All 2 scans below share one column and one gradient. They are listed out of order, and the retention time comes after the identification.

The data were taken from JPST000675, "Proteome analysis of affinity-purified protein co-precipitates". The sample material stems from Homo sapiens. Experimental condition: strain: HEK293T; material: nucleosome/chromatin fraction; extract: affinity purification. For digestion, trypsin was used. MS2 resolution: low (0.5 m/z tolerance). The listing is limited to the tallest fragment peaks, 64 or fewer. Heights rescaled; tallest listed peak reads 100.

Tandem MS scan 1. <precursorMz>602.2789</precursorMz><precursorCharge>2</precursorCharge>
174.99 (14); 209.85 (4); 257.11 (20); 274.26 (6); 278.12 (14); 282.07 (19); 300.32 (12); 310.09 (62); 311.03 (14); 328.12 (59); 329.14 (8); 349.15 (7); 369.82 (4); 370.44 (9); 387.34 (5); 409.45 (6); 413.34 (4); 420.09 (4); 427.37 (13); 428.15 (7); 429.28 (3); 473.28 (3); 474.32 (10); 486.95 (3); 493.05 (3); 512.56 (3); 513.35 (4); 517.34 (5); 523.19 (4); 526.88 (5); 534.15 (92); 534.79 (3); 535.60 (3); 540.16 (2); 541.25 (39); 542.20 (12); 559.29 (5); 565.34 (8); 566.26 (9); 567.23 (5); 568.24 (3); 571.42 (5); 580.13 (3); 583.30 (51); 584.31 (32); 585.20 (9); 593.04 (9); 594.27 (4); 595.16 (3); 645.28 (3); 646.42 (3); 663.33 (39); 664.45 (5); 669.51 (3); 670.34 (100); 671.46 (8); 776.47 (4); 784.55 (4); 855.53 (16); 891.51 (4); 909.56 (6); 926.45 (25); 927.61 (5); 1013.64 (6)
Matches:
* ALQDLENAASGD 0.99
Labelled peaks: 278.12 [y3], 349.15 [y4], 420.09 [y5], 513.35 [a5], 523.19 [b5-H2O], 534.15 [y6], 541.25 [b5], 542.20 [b5+i], 593.04 [parent-H2O²⁺], 645.28 [y7-H2O], 663.33 [y7], 664.45 [y7+i], 670.34 [b6], 671.46 [b6+i], 776.47 [y8], 855.53 [b8], 891.51 [y9], 926.45 [b9], 927.61 [b9+i], 1013.64 [b10]
tR = 45.1 min

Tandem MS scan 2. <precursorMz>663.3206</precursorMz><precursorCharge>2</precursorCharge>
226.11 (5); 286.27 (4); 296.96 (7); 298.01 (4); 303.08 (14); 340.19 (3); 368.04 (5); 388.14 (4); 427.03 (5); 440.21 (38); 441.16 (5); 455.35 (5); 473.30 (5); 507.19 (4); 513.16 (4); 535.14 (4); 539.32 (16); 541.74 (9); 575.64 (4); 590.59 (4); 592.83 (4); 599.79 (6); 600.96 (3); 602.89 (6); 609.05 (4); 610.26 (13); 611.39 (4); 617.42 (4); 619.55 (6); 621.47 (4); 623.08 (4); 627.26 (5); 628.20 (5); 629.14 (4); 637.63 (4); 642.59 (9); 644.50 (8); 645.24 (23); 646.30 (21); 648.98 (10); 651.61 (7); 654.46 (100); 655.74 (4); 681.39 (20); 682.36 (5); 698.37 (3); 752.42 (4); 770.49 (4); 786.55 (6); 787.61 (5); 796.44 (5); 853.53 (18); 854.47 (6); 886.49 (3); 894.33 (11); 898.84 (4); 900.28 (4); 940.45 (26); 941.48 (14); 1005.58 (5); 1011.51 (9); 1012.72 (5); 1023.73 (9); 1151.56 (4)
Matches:
* ENAASGDAAVHQR 0.90
Labelled peaks: 226.11 [b2-H2O], 303.08 [y2], 440.21 [y3], 441.16 [y3+i], 473.30 [b5], 513.16 [b6-NH3], 539.32 [y4], 541.74 [y11²⁺], 610.26 [y5], 611.39 [y5+i], 627.26 [b7-H2O], 645.24 [b7], 654.46 [parent-H2O²⁺], 681.39 [y6], 682.36 [y6+i], 698.37 [b8-H2O], 796.44 [y7], 853.53 [y8], 854.47 [y8+i], 886.49 [b10], 940.45 [y9], 941.48 [y9+i], 1011.51 [y10], 1151.56 [b12]
tR = 43.8 min